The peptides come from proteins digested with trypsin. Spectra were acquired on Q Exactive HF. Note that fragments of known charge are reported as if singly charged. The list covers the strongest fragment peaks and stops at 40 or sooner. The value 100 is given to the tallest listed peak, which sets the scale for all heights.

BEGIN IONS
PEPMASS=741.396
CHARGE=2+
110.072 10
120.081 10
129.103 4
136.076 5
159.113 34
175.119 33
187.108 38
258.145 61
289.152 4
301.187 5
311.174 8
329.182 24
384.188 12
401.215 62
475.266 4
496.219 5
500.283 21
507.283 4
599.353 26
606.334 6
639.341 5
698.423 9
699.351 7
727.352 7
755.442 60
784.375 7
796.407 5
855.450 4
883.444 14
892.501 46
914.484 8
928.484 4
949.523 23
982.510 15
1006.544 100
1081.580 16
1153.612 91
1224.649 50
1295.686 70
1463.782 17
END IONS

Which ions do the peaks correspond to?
{"110.072": "H immonium", "120.081": "F immonium", "159.113": "a2", "175.119": "y1", "187.108": "b2", "258.145": "b3", "301.187": "a4", "311.174": "b4-H2O", "329.182": "b4", "384.188": "y3-NH3", "401.215": "y3", "475.266": "y9++", "500.283": "y4", "599.353": "y5", "639.341": "y13-H2O++", "698.423": "y6", "727.352": "b8", "755.442": "y7", "784.375": "b9", "855.450": "a10", "883.444": "b10", "892.501": "y8", "949.523": "y9", "982.510": "b11", "1006.544": "y10", "1081.580": "b12", "1153.612": "y11", "1224.649": "y12", "1295.686": "y13"}

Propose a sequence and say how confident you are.
SVAAFGGHGVVVPER
Estimated confidence: firm, 99%

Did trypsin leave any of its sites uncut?
Missed sites: 0.